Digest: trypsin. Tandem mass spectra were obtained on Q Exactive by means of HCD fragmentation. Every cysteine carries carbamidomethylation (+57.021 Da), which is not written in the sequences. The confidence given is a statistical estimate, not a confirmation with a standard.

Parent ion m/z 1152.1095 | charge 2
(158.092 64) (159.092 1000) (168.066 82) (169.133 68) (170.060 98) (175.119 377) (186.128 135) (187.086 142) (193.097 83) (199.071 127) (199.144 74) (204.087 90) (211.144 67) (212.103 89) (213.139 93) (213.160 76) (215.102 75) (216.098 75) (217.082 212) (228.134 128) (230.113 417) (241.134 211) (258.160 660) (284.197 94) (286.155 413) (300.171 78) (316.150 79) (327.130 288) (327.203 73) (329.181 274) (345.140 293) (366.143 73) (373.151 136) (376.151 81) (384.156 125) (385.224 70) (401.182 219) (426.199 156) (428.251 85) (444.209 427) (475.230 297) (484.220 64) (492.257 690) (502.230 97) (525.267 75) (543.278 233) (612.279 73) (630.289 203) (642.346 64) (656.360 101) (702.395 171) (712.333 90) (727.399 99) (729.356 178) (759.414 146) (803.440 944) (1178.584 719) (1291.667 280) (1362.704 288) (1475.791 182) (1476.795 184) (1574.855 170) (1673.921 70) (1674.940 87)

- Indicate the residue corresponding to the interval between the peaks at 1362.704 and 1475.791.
  Difference 113.087, in line with leucine or isoleucine (L/I) (residue mass 113.084).

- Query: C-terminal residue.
  That is arginine (R).

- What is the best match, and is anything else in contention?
  WVDTQVVLALPYDTPIPGYR
Posterior probability: 99%

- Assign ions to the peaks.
  159.092 [imm. W] | 803.440 [y7] | 1178.584 [y10] | 492.257 [y4] | 258.160 [a2] | 444.209 [internal VDTQ] | 230.113 [internal TQ] | 286.155 [b2] | 175.119 [y1] | 475.230 [y4-NH3] | 345.140 [internal DTQ] | 327.130 [internal DTQ-H2O] | 1362.704 [y12] | 1291.667 [y11] | 329.181 [internal TQV] | 401.182 [b3] | 217.082 [internal DT] | 630.289 [b5] | 1476.795 [y13 M+1] | 1475.791 [y13] | 729.356 [b6] | 702.395 [y6] | 1574.855 [y14] | 228.134 [internal QV] | 199.071 [internal DT-H2O] | 502.230 [b4] | 284.197 [internal VLA] | 712.333 [b6-NH3] | 212.103 [internal TQ-H2O] | 428.251 [internal TQVV] | 376.151 [internal PYD] | 316.150 [internal VDT] | 213.160 [internal VL] | 215.102 [internal VD] | 199.144 [internal VV] | 327.203 [internal QVV] | 612.279 [b5-H2O] | 1673.921 [y15] | 211.144 [internal LP] | 484.220 [b4-H2O] | 158.092 [y1-NH3]

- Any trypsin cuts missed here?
  The peptide contains none.

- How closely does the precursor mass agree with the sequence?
  The computed m/z is 1152.1072; the error is therefore +2.0 ppm.